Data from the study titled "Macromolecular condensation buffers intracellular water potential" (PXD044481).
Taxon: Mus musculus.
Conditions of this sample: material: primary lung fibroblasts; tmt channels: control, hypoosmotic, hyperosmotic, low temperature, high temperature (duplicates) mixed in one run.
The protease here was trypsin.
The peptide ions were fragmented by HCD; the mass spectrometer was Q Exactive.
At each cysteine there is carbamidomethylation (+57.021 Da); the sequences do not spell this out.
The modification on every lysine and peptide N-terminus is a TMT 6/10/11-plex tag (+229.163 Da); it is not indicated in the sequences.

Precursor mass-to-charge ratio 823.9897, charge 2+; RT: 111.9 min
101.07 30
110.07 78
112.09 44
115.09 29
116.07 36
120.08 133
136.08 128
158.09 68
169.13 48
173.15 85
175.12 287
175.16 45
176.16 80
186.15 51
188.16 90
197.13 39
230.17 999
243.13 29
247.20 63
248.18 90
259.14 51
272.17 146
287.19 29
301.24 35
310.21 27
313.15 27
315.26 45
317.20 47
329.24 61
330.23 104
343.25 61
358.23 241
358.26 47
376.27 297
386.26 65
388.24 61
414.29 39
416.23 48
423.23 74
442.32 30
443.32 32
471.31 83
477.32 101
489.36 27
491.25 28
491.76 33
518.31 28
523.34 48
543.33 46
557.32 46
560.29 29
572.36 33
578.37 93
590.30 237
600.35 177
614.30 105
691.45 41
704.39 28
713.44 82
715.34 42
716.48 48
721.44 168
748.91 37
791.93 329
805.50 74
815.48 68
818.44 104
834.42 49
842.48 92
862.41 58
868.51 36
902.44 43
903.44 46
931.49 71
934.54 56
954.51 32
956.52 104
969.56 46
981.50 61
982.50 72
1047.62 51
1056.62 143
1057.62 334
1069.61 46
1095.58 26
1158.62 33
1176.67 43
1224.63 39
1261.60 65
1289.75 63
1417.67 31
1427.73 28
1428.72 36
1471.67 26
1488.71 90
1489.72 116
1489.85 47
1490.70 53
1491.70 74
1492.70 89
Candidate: QLELENLTTK [confident, 99%]
Molecular formula: C67[13C]8H129N15[15N]2O23 | Monoisotopic mass: 1645.9656 Da | Backbone bonds with an ion: 9 of 9 | Order taken from the database: none
Identified fragments:
- y1, 376.27
- y2, 477.32
- y3, 578.37
- y4, 691.45
- y5, 805.50
- y6, 934.54
- y7, 1047.62
- y8, 1176.67
- y9, 1289.75
- b1, 358.23
- b2, 471.31
- b3, 600.35
- b4, 713.44
- b5, 842.48
- b6, 956.52
- b7, 1069.61
- y1-H2O, 358.26
- a1, 330.23
- a2, 443.32
- a3, 572.36
- parent-NH3^2+, 815.48
- immonium Q, 101.07
- intact tag, 230.17